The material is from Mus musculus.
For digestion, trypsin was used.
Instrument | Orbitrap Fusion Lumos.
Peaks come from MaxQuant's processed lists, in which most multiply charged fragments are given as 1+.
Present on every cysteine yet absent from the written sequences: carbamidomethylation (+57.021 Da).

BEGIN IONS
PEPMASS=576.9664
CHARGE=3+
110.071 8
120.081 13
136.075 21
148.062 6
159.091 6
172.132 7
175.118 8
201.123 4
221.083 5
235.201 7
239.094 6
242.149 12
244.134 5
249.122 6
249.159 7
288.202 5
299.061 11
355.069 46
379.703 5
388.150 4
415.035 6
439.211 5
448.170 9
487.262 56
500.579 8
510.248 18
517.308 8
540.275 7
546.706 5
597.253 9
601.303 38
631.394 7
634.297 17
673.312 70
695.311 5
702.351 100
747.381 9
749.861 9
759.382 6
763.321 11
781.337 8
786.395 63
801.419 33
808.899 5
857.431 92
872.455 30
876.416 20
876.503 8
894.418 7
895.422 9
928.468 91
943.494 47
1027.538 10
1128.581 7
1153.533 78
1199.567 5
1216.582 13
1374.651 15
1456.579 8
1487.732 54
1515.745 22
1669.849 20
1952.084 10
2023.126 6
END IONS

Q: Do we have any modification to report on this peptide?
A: No.

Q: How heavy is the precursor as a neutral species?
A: Using (m/z − 1.00728) × 3, the mass is 1727.877 Da.

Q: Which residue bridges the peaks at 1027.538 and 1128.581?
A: Delta = 101.043; match: threonine (T) (residue mass 101.048).

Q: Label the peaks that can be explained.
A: y_1+ 175.118, y_4+ 487.262, y_4++ 244.134, y_5+ 601.303, y_6+ 702.351, y_7+ 801.419, y_8+ 872.455, y_9+ 943.494, b_4+ 510.248, b_5+ 673.312, b_6+ 786.395, b_7+ 857.431, b_8+ 928.468, b_9+ 1027.538, b_10+ 1128.581, internal-VT 201.123, internal-AAV 242.149, imm(H) 110.071, imm(Y) 136.075

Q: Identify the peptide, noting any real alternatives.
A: HIMQYIAAVTNPSQR, 0.99